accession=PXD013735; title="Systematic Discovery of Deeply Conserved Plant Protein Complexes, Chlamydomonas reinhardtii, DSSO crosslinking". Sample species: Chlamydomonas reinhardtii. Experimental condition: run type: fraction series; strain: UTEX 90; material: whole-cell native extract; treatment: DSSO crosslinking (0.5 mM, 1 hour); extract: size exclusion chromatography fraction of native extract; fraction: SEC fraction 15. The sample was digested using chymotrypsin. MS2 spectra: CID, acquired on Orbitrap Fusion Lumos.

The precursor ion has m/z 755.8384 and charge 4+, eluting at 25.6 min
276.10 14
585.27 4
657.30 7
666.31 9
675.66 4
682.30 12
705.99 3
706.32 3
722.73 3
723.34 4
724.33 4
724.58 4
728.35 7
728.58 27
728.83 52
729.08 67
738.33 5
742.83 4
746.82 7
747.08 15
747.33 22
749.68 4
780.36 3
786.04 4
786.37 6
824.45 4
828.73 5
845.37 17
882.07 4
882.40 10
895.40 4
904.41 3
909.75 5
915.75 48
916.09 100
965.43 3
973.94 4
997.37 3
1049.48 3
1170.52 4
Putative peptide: SRYGGELC(cam)TKC(cam)PAGTVASKTGSSQC(cam)TPC(cam) (prob. 0.70)
Precursor neutral mass: 3019.324 Da
Fragment ions: y2 +PC(cam) = 276.10 | y9 = 997.37 | y19(3+) = 666.31 | y20(2+) +T = 1049.48 | b23(3+) = 786.04 | b24(3+) +Q = 828.73 | b25(3+) +C(cam) = 882.07 | b26(3+) +T = 915.75 | b23(3+) 13C = 786.37 | b25(3+) 13C = 882.40 | b26(3+) 13C = 916.09